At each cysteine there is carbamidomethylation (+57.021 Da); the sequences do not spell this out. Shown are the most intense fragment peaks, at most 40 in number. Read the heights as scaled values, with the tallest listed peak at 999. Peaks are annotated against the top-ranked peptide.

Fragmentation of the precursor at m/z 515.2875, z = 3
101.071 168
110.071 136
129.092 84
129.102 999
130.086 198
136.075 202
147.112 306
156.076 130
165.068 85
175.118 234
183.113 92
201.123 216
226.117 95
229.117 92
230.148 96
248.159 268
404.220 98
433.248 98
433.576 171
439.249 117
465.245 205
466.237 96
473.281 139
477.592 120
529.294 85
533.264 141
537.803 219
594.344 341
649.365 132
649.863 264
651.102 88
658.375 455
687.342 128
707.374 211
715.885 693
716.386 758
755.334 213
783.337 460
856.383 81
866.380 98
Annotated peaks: 175.118 = y1 +R, 404.220 = y3 +TQ, 533.264 = y4 +E, 473.281 = y7++ +RKK, 537.803 = y8++ +E, 594.344 = y9++ +L, 658.375 = y10++ +Q, 439.249 = y10+++, 715.885 = y11++ +D, 477.592 = y11+++, 229.117 = b2 +LD, 529.294 = y8-NH3++, 649.365 = y10-H2O++, 649.863 = y10-NH3++, 707.374 = y11-NH3++, 433.248 = b7-H2O++, 201.123 = a2, 101.071 = Imm-Q, 716.386 = y11++ isotope
Best match: LDQLERKKETQR
ID confidence: 99%
Theoretical neutral mass: 1542.8478 Da
Intensity explained: 52%
Cleavages seen: 8 of 11
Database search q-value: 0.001
Precursor neutral mass: 1542.841 Da
Residues whose order the peaks leave open: R6-K8, T10-Q11

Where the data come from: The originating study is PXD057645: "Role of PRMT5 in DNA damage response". The origin of the sample is Homo sapiens. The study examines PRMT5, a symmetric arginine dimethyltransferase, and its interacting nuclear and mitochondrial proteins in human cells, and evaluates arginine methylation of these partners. Proteolysis: trypsin. Instrument and fragmentation method: Orbitrap Exploris 240, HCD.